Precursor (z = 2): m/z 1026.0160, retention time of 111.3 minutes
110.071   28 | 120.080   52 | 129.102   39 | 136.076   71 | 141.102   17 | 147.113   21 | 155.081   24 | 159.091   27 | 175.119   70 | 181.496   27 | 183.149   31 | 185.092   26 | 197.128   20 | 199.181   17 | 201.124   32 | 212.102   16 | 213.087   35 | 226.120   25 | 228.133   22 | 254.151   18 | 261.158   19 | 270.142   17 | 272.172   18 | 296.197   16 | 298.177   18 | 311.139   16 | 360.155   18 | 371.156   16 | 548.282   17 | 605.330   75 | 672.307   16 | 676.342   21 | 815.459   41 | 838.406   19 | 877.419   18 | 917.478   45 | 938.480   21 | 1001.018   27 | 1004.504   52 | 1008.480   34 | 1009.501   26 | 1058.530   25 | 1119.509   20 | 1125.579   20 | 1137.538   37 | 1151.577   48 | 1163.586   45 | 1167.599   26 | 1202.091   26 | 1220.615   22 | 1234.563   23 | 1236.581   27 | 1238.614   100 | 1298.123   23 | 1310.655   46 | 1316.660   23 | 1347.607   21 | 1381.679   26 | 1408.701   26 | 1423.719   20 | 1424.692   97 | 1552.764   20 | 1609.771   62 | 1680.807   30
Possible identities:
* VASLAGQWSFSGALQGTAGSR (prob. 99%)
Elemental formula: C89H139N27O29; Error: -2.8 ppm; Explained intensity: 33%; Protein match: SAG-related sequence SRS44 (SRS44, S8EZL1); Protein's organism: Toxoplasma gondii; Stretches of unproven order: V1-L4, G12-L14, G16-S20
Peak labels:
175.12 y1
548.28 y6
676.34 y7
917.48 y10
1004.50 y11
1151.58 y12
1238.61 y13
1424.69 y14
1552.76 y15
1609.77 y16
1680.81 y17
1220.62 y13-H2O
120.08 immonium F
159.09 immonium W

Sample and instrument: The material is from Toxoplasma gondii ME49. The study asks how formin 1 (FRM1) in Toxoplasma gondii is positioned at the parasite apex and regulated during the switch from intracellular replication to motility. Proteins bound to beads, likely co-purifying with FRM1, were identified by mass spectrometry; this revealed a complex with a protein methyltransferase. Sample details: strain: ME49; extract: in-gel tryptic digest. Protease for the digest: trypsin. Analysis was carried out on Orbitrap Eclipse.